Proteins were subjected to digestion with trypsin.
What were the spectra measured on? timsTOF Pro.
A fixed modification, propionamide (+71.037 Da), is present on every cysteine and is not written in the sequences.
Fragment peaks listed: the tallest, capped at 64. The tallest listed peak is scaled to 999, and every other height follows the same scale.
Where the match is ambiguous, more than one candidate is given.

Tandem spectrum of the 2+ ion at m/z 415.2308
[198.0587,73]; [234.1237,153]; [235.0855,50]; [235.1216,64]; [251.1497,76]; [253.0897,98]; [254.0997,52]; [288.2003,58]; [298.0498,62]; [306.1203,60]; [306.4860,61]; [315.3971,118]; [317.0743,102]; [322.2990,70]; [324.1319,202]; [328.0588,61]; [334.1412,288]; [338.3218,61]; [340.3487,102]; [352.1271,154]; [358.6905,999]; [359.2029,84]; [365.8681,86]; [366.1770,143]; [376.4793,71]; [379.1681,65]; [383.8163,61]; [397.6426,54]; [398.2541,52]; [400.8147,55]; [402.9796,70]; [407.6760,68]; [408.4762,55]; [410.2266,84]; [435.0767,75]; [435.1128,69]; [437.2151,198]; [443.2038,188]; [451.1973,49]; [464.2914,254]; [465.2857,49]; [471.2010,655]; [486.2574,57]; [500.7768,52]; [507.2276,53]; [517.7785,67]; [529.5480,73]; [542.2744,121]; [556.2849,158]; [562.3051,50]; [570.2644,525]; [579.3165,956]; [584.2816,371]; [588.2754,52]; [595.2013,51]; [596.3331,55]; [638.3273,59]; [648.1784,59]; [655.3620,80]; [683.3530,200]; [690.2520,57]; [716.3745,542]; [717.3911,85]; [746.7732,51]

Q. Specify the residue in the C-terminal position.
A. Lysine [K].

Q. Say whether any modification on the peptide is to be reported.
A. No, nothing to report.

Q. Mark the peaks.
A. {"b2": 251.1497, "internal-HDA": 324.1319, "internal-DAF": 334.1412, "y6²⁺": 358.6905, "b3": 366.1770, "b4": 437.2151, "y4": 464.2914, "internal-HDAF": 471.2010, "a5": 556.2849, "y5": 579.3165, "b5": 584.2816, "a6": 655.3620, "b6": 683.3530, "y6": 716.3745}

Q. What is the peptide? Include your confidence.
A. IHDAFVK
Est. probability: 99%

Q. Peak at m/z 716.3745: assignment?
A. m/z 716.3745 is due to y6, that is, the last 6 residues (HDAFVK), charge 1+.

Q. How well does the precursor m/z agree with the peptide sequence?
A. The theoretical m/z is 415.2320, which gives an error of -2.8 ppm.

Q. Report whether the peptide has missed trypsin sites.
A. Missed sites: 0.